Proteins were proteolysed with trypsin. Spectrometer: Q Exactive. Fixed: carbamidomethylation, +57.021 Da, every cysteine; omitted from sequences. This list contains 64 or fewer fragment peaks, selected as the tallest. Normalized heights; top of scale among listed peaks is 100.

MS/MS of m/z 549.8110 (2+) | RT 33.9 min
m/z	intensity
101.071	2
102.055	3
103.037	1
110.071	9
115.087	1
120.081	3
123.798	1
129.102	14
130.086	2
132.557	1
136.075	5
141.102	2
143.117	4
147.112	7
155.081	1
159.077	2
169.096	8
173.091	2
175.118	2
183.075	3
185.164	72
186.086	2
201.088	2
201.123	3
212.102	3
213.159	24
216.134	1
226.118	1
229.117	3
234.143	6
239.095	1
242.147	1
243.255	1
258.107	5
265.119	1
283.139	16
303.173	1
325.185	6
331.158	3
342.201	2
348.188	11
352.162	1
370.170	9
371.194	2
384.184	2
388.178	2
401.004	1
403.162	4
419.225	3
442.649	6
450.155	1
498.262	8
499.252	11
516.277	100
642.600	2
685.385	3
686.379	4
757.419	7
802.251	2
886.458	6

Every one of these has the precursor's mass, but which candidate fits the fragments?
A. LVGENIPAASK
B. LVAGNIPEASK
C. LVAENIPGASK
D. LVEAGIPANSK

Candidate D.

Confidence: very strong
Annotated peaks: 102.055 imm E, 129.102 y1-H2O, 130.086 y1-NH3, 141.102 PA-CO internal, 147.112 y1, 169.096 PA internal, 173.091 EA-CO internal, 183.075 EA-H2O internal, 185.164 a2, 186.086 AN internal, 201.088 EA internal, 201.123 VE-CO internal, 213.159 b2, 216.134 y2-H2O, 229.117 VE internal, 234.143 y2, 242.147 AGI internal, 258.107 EAG internal, 283.139 PAN internal, 331.158 y3-NH3, 342.201 b3, 348.188 y3, 370.170 PANS internal, 371.194 EAGI internal, 419.225 y4, 498.262 y5-H2O, 499.252 y5-NH3, 516.277 y5, 686.379 y7, 757.419 y8, 886.458 y9